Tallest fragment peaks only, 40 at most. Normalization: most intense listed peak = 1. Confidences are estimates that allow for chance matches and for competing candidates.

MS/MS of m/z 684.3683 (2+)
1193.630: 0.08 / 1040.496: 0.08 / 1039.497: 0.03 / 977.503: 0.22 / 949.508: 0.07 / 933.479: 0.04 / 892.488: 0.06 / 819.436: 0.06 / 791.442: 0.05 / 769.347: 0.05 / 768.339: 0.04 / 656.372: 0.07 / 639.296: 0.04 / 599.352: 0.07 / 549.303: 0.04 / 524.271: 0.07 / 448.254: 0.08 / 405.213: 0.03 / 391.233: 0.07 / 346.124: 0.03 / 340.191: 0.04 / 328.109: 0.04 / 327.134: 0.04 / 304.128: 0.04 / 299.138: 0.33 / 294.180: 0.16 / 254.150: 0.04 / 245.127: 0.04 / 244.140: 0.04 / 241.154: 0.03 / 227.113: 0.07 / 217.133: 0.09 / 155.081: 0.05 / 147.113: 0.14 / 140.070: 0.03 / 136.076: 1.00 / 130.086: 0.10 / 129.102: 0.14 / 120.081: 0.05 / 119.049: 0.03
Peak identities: 120.081 is F immonium, 129.102 is y1-H2O, 130.086 is y1-NH3, 136.076 is Y immonium, 147.113 is y1, 155.081 is int. GP, 217.133 is int. PF-CO, 227.113 is b2-NH3, 244.140 is b2, 245.127 is int. PF, 294.180 is y2, 391.233 is y3, 448.254 is y4, 549.303 is y5, 599.352 is b5, 656.372 is b6, 791.442 is a7, 819.436 is b7, 949.508 is a9, 977.503 is b9
Peptide: SRLIEGYTGPFK, probability 0.99
PTMs: none | Molecular formula: C63H98N16O18 | Calculated monoisotopic mass: 1366.7245 Da | Mass error: -1.8 ppm | Precursor neutral mass: 1366.722 Da | Order taken from the database: S1-R2, L3-E5

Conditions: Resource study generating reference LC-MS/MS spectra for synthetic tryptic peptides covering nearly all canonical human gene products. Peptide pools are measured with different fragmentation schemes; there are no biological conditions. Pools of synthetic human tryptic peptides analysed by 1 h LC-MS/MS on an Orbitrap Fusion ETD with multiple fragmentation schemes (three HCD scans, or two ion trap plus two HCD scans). The sample: run type: standard. The fragments were produced by HCD. These are synthetic peptides, not a digest.